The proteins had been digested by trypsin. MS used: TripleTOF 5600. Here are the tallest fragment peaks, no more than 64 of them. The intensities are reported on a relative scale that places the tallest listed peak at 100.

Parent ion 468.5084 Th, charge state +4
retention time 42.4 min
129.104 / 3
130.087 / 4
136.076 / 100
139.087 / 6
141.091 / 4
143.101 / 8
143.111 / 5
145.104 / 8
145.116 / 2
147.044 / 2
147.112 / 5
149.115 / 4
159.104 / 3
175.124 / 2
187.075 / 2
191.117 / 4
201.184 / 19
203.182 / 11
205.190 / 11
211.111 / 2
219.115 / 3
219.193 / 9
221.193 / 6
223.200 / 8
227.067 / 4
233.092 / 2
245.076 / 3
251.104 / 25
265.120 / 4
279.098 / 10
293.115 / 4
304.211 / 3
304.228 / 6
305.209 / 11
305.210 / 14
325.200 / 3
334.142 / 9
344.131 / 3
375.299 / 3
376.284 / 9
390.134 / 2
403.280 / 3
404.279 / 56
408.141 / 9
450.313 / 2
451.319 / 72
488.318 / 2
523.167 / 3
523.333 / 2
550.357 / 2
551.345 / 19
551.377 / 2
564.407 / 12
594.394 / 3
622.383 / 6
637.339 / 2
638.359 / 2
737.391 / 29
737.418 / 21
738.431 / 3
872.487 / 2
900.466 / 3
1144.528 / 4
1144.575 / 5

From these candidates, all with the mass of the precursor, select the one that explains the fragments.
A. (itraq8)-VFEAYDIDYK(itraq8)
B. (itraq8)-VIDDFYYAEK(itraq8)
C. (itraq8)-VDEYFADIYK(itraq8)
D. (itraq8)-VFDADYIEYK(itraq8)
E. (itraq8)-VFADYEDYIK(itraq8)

Final answer: E, (itraq8)-VFADYEDYIK(itraq8).

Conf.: 98%
Annotation:
- 451.319: y(1)
- 564.407: y(2)
- 404.279: b(1)
- 551.345: b(2)
- 622.383: b(3)
- 737.418: b(4)
- 900.466: b(5)
- 1144.528: b(7)
- 376.284: a(1)
- 594.394: a(3)
- 227.067: int(ED-H2O)
- 245.076: int(ED)
- 279.098: int(DY)
- 408.141: int(DYE)
- 523.167: int(DYED)
- 136.076: imm. Y
- 305.210: whole tag